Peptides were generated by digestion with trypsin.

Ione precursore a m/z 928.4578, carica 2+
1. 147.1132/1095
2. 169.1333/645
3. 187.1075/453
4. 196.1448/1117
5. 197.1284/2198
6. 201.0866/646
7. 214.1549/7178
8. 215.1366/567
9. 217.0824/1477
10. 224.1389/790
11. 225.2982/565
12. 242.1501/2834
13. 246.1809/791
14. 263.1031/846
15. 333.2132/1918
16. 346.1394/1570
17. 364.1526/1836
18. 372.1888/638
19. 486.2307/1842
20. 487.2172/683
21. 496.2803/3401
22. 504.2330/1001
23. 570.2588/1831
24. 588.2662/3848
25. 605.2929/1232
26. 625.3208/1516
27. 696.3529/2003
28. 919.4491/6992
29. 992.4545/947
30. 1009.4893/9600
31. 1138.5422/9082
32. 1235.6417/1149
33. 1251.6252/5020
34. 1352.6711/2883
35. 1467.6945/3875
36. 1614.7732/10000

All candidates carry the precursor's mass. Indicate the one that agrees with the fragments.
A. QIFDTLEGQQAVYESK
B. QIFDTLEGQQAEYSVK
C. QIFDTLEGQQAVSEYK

Result: B, QIFDTLEGQQAEYSVK. Matches among the b and y ions: 11 for A, 14 for B and 11 for C.

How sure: 99%
Explained peaks:
147.1132 y1
187.1075 internal SV
201.0866 internal AE
214.1549 a2
217.0824 internal DT
224.1389 b2-18
242.1501 b2
246.1809 y2
263.1031 internal FD
333.2132 y3
346.1394 internal FDT-18
364.1526 internal FDT
372.1888 b3-17
486.2307 b4-18
487.2172 b4-17
496.2803 y4
588.2662 b5-17
605.2929 b5
625.3208 y5
696.3529 y6
919.4491 p-18^2+
1009.4893 y9
1138.5422 y10
1251.6252 y11
1352.6711 y12
1467.6945 y13
1614.7732 y14